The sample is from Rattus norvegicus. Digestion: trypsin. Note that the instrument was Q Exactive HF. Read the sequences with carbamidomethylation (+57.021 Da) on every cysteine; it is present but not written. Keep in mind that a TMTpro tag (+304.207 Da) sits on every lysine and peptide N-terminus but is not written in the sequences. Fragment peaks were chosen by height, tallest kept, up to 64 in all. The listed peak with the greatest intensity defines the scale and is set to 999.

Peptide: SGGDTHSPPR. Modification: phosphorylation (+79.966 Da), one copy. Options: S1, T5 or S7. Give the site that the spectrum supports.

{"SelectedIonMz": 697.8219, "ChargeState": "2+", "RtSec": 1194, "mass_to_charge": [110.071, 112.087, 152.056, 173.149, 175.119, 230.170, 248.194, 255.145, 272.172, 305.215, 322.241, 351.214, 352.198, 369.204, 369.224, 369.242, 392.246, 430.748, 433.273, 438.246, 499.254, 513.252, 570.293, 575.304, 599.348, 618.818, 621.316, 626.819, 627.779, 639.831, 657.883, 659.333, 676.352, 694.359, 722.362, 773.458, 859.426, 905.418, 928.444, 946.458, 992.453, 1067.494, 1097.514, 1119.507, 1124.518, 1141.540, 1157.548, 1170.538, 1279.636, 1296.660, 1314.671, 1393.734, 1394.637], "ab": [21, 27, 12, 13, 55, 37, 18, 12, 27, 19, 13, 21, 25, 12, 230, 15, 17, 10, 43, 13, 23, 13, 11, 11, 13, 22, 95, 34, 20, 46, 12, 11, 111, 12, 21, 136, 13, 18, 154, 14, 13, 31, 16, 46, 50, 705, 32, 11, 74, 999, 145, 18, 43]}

Take b5 at 722.362 and b6 at 859.426: this evidence fits S7 and not T5. Agreement with b1 at 392.246, b4 at 621.316 and b5 at 722.362 is found for S7 but not for S1. site: S7 | peptide: SGGDTHS(ph)PPR.

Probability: 0.99
Fragment annotation:
- 369.224: y3
- 928.444: b7-H3PO4
- 676.352: y6-H3PO4
- 621.316: b4
- 175.119: y1
- 1394.637: precursor
- 272.172: y2
- 112.087: imm(R-NH3)
- 352.198: y3-NH3
- 722.362: b5
- 110.071: imm(H)
- 351.214: y3-H2O
- 305.215: whole tag
- 905.418: y9-H3PO4
- 392.246: b1
- 859.426: b6
- 438.246: y4-H3PO4
- 513.252: b8-H3PO4^2
- 255.145: y2-NH3
- 575.304: y5-H3PO4